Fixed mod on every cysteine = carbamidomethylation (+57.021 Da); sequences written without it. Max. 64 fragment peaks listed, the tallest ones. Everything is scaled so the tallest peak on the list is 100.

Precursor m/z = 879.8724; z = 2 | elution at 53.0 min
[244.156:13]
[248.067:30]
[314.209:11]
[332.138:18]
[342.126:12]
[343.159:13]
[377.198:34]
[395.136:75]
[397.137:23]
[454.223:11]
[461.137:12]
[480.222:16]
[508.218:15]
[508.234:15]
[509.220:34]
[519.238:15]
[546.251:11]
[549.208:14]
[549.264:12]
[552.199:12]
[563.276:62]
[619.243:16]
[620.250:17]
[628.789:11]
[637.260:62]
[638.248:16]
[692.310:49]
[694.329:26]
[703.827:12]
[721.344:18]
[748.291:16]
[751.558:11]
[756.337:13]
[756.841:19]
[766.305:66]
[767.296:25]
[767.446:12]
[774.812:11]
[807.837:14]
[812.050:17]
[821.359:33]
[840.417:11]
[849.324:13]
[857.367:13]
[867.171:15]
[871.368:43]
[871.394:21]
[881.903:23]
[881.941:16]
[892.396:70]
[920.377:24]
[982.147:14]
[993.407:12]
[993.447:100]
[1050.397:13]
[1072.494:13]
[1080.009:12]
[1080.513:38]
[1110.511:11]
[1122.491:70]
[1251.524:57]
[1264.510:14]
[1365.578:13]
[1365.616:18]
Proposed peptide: SCFLEETAEEWTEK [very strong, 99%]
Modifications: only the fixed ones
Chemical formula: C76H111N17O29S
Monoisotopic mass: 1757.7454 Da
Mass error: -8.6 ppm
Share of listed intensity explained: 58%
Bond coverage: 10 of 13
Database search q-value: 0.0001
Cleavage: one end was not made by the enzyme
Order not fixed by the main ion series: S1-C2, T12-K14
Fragment assignments:
[244.156:13] n/a
[248.067:30] b(2)
[314.209:11] n/a
[332.138:18] n/a
[342.126:12] n/a
[343.159:13] n/a
[377.198:34] y(3)
[395.136:75] b(3)
[397.137:23] n/a
[454.223:11] n/a
[461.137:12] n/a
[480.222:16] a(4)
[508.218:15] b(4)
[508.234:15] n/a
[509.220:34] n/a
[519.238:15] int FLEE
[546.251:11] y(4)-NH3
[549.208:14] n/a
[549.264:12] n/a
[552.199:12] n/a
[563.276:62] y(4)
[619.243:16] b(5)-H2O
[620.250:17] n/a
[628.789:11] n/a
[637.260:62] b(5)
[638.248:16] n/a
[692.310:49] y(5)
[694.329:26] n/a
[703.827:12] n/a
[721.344:18] n/a
[748.291:16] b(6)-H2O
[751.558:11] n/a
[756.337:13] y(12)++
[756.841:19] y(12)++ iso1
[766.305:66] b(6)
[767.296:25] n/a
[767.446:12] n/a
[774.812:11] n/a
[807.837:14] n/a
[812.050:17] n/a
[821.359:33] y(6)
[840.417:11] n/a
[849.324:13] b(7)-H2O
[857.367:13] n/a
[867.171:15] n/a
[871.368:43] precursor-NH3++
[871.394:21] n/a
[881.903:23] n/a
[881.941:16] n/a
[892.396:70] y(7)
[920.377:24] b(8)-H2O
[982.147:14] n/a
[993.407:12] n/a
[993.447:100] y(8)
[1050.397:13] n/a
[1072.494:13] n/a
[1080.009:12] n/a
[1080.513:38] n/a
[1110.511:11] n/a
[1122.491:70] y(9)
[1251.524:57] y(10)
[1264.510:14] n/a
[1365.578:13] n/a
[1365.616:18] n/a

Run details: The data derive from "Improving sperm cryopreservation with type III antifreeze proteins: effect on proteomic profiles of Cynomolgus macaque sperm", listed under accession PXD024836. Recorded for this sample: organism: Macaca fascicularis; material: sperm. The digestion used trypsin. Spectra were acquired on timsTOF Pro.